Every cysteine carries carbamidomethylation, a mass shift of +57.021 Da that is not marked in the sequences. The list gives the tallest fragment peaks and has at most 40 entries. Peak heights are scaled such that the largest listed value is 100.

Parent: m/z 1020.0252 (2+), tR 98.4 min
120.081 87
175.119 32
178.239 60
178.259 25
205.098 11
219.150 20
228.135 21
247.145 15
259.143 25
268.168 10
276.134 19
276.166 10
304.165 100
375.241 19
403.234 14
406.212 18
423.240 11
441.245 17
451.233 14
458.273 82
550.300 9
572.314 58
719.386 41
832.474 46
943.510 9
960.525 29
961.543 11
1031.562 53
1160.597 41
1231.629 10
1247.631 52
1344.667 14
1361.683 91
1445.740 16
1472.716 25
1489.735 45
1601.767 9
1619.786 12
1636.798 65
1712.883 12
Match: VGFVFQNSEAQLFNPSVR (high, 99%)
Modifications: none | Monoisotopic mass: 2038.0272 Da | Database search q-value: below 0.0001 | Order not fixed by the main ion series: V1-F3, P15-V17
Marked peaks: b3 at 304.165, y12 at 1361.683, F immonium at 120.081, y4 at 458.273, y14 at 1636.798, y5 at 572.314, y9 at 1031.562, y11 at 1247.631, y7 at 832.474, y13 at 1489.735, y6 at 719.386, y10 at 1160.597, y1 at 175.119, y8 at 960.525, y13-NH3 at 1472.716, internal FV-CO at 219.150, internal FQ at 276.134, a4 at 375.241, y4-NH3 at 441.245, internal FV at 247.145, b4 at 403.234, y12-NH3 at 1344.667, internal GFVF at 451.233, y14-NH3 at 1619.786, internal GF at 205.098, a3 at 276.166, b5 at 550.300, y8-NH3 at 943.510

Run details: Material from Moorella thermoacetica ATCC 39073 was analysed. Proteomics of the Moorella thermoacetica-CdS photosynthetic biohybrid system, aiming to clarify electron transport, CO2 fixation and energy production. Conditions of this sample: strain: ATCC 39073. The proteins underwent trypsin digestion. Spectra were acquired by HCD fragmentation; the instrument was Orbitrap Fusion Lumos.